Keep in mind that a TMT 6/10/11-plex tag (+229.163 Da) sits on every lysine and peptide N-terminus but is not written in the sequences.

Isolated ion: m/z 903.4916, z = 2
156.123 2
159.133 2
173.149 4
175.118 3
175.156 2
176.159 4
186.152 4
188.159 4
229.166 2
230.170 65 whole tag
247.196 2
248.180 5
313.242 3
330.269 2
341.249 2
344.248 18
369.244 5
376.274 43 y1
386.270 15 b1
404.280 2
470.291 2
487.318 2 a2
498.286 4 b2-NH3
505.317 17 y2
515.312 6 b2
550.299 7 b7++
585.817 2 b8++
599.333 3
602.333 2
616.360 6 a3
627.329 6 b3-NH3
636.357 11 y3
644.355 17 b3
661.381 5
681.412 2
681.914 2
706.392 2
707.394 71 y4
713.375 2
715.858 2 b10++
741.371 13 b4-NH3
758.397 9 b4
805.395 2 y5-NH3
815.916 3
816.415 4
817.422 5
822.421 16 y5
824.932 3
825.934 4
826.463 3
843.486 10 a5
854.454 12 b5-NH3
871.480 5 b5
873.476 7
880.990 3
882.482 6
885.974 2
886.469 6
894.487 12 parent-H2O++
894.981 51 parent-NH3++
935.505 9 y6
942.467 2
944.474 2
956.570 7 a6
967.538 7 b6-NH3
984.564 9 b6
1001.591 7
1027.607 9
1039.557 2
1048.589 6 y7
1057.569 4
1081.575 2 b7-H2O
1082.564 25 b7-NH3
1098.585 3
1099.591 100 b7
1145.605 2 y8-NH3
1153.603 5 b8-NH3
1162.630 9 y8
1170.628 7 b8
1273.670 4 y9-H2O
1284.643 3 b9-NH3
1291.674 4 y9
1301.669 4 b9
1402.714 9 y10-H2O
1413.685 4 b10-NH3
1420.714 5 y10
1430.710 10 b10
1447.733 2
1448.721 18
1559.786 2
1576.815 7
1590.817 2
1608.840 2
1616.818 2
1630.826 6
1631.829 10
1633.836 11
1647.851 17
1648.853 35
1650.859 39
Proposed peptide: REENLIDAMEK
Assignment confidence: 99%
PTMs: only the fixed ones
Chemical formula: C71[13C]8H134N18[15N]2O25S
Theoretical neutral mass: 1804.9759 Da
Matched intensity: 67%
Cleavages seen: 10 of 10
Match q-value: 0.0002
Source protein: Short stop, isoform H (shot, A1Z9J3)
Residues the ladder does not order: none

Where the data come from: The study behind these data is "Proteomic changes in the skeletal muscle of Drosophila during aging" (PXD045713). Source organism: Drosophila melanogaster. The sample: run type: fraction series; strain: w1118; material: thorax (skeletal muscle), male; mixed conditions: age 1 week and 8 weeks; fraction: 5. Enzyme: trypsin. Instrument: Orbitrap Fusion; fragmentation: HCD.